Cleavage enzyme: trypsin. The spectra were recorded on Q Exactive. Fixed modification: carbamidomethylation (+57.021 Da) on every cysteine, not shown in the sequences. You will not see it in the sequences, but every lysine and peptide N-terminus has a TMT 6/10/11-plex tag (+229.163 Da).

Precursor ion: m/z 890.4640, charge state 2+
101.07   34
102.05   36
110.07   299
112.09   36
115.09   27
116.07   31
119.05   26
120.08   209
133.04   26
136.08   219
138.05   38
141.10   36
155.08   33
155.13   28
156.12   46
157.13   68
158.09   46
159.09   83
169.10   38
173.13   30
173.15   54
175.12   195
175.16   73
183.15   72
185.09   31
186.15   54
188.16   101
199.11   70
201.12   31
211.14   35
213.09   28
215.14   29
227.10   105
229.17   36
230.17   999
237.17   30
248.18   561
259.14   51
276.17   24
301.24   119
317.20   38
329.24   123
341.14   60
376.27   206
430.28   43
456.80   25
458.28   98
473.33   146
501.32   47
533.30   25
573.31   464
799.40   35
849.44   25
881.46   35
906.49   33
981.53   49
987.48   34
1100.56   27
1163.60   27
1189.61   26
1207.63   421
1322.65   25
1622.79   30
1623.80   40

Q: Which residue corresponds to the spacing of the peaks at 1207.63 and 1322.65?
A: The gap amounts to 115.02; the matching residue is aspartate (D) at residue mass 115.03.

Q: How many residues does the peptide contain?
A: A total of 14 residues.

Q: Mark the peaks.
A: 175.12 is y1, 276.17 is y2, 533.30 is y5, 981.53 is y9, 1207.63 is y11, 1322.65 is y12, 329.24 is b1, 458.28 is b2, 573.31 is b3, 799.40 is b5, 987.48 is b7, 1100.56 is b8, 158.09 is y1-17, 259.14 is y2-17, 1189.61 is y11-18, 301.24 is a1, 430.28 is a2, 881.46 is precursor-18^2+, 102.05 is immonium E, 112.09 is immonium R-17, 120.08 is immonium F, 230.17 is cleaved tag

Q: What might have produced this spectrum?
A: VEDPESTLFGSITR (very likely, 90%)

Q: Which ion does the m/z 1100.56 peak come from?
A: The peak at m/z 1100.56 comes from b8, that is, the first 8 residues (VEDPESTL), charge 1+.

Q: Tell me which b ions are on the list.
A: b1, b2, b3, b5, b7 and b8.

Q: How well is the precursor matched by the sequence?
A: Calculated m/z: 890.4699; error: -6.7 ppm.

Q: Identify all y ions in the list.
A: y1, y2, y5, y9, y11 and y12.